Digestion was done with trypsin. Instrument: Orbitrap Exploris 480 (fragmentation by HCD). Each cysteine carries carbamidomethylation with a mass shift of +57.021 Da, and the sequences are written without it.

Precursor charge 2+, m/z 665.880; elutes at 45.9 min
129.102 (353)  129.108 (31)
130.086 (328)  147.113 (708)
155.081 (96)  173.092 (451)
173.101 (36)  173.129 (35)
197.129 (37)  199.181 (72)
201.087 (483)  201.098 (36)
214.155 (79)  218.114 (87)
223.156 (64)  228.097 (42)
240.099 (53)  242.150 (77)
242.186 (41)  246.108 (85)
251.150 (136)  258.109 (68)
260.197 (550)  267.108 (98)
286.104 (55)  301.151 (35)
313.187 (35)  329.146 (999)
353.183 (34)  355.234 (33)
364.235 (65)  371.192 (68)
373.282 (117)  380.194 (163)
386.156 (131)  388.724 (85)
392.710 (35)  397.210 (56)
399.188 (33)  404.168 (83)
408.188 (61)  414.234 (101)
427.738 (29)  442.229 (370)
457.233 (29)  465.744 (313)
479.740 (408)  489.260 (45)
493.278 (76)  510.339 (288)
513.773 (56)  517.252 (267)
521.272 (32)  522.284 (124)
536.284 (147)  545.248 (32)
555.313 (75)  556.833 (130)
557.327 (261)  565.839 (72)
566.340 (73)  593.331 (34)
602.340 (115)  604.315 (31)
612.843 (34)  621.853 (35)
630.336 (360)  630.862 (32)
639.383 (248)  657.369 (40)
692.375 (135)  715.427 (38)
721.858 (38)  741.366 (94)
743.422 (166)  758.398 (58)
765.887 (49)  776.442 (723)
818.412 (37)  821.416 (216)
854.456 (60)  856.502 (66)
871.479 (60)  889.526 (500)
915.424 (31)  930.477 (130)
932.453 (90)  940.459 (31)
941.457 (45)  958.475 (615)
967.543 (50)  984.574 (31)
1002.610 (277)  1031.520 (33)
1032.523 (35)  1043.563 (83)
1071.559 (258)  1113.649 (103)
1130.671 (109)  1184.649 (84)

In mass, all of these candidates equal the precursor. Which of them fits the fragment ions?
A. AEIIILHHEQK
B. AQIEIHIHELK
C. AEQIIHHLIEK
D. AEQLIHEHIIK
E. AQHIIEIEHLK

AEQLIHEHIIK, choice D. b and y ions matched: 5 for A, 14 for B, 14 for C, 22 for D and 8 for E.

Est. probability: 0.99
Assignments: 129.102 y1-H2O; 130.086 y1-NH3; 147.113 y1; 173.092 a2; 201.087 b2; 214.155 internal QL-CO; 223.156 internal IH-CO; 240.099 internal EQ-H2O; 242.150 internal QL; 242.186 y2-H2O; 251.150 internal IH; 258.109 internal EQ; 260.197 y2; 267.108 internal HE; 301.151 a3; 329.146 b3; 353.183 internal EQL-H2O; 355.234 internal QLI; 364.235 internal LIH; 371.192 internal EQL; 373.282 y3; 380.194 internal IHE; 386.156 internal HEH-H2O; 388.724 y6(2+); 404.168 internal HEH; 414.234 a4; 442.229 b4; 479.740 b8(2+); 493.278 internal LIHE; 510.339 y4; 517.252 internal IHEH; 536.284 b9(2+); 555.313 b5; 556.833 y9-H2O(2+); 557.327 y9-NH3(2+); 565.839 y9(2+); 566.340 y9(2+) iso1; 639.383 y5; 657.369 precursor-NH3(2+); 692.375 b6; 776.442 y6; 821.416 b7; 889.526 y7; 930.477 a8; 940.459 b8-H2O; 941.457 b8-NH3; 958.475 b8; 1002.610 y8; 1043.563 a9; 1071.559 b9; 1113.649 y9-NH3; 1130.671 y9; 1184.649 b10